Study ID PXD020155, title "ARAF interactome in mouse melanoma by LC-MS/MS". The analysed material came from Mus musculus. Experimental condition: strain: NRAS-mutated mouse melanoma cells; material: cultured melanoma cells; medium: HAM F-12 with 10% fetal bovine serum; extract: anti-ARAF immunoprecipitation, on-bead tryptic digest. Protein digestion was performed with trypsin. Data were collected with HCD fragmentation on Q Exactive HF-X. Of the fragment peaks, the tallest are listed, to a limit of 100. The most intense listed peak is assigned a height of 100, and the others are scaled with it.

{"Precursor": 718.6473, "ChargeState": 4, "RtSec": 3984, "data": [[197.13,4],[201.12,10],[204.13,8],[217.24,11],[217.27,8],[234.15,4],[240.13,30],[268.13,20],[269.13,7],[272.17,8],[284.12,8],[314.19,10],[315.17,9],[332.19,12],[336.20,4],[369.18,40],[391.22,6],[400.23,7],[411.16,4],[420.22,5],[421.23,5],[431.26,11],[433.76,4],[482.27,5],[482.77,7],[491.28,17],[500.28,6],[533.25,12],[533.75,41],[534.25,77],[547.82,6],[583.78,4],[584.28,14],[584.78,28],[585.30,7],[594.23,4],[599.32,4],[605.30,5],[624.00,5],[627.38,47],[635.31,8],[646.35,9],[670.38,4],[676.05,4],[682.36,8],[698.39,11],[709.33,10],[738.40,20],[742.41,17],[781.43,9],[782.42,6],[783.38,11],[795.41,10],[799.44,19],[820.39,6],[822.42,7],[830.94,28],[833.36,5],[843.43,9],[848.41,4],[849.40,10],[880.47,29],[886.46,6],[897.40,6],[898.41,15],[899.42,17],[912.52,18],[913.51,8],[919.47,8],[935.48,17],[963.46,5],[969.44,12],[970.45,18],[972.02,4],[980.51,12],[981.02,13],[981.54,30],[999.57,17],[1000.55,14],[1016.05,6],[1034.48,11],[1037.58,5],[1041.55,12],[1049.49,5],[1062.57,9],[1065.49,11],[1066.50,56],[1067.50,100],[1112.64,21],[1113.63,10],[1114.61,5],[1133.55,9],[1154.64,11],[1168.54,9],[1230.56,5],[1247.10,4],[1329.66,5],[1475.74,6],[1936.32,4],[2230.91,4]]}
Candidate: VTNRNITLSLVANPSHLEAVDPVVQGK
P(correct): 99%
Theoretical neutral mass: 2870.5614 Da | Cleavages seen: 20 of 26 | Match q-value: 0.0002 | Protein: 2-oxoglutarate dehydrogenase-like, mitochondrial (Ogdhl, E9Q7L0) | Location: 367-393 | Organism: Mus musculus
Fragment matches:
y6	627.38
b9-H2O	981.54
y17^2	880.47
y16^2	830.94
b10	1112.64
y14^2	738.40
b7	799.44
b8	912.52
y7	742.41
b9	999.57
b9-H2O^2	491.28
y19^2	980.51
y3	332.19
y10	1041.55
y4	431.26
b6	698.39
y11	1154.64
y15^2	795.41
b2	201.12
y6^2	314.19
b22^3	781.43
b3	315.17
y12^2	646.35
y2	204.13
internal-PSHLEA	635.31
y16-NH3^2	822.42
b7^2	400.23
b19^2	1016.05
b7-NH3	782.42
b9^2	500.28
b10-H2O^2	547.82
b7-H2O^2	391.22
b18-NH3^2	972.02